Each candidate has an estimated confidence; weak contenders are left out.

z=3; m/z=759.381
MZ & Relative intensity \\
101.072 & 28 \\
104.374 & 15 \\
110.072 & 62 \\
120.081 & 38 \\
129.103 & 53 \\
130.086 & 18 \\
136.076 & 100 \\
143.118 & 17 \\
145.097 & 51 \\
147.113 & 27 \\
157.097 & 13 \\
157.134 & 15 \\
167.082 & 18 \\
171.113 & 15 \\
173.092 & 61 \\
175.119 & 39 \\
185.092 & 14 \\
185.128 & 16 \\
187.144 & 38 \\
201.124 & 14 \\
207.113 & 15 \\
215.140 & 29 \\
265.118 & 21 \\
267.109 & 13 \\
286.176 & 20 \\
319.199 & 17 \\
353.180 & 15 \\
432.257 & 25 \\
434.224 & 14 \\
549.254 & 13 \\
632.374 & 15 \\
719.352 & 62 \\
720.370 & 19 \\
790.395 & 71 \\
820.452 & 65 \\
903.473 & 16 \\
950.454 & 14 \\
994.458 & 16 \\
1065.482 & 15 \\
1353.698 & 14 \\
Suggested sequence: TALYAHEHGFDTITSSLGISR (prob. 90%)
Calculated mass: 2275.1233 Da | Matched intensity: 57% | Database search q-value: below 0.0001 | Organism: Bordetella bronchiseptica | Order taken from the database: T1-A2, Y4-H8, G9-I13, T14-S15, S16-L17, G18-S20
Fragment ions:
H immonium: 110.07
F immonium: 120.08
Y immonium: 136.08
int LG-28: 143.12
a2: 145.10
int AL-28: 157.13
int LG: 171.11
b2: 173.09
y1: 175.12
int AL: 185.13
int TI-28: 187.14
int SL: 201.12
int TI: 215.14
int HE: 267.11
b3: 286.18
y4: 432.26
y6: 632.37
y8: 820.45
y13: 1353.70

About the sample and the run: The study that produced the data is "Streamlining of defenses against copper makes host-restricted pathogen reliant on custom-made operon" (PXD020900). Taxon: Bordetella bronchiseptica. Sample details: material: cells; medium: Stainer-Scholte medium. Proteins were proteolysed with trypsin. Instrument used: Q Exactive.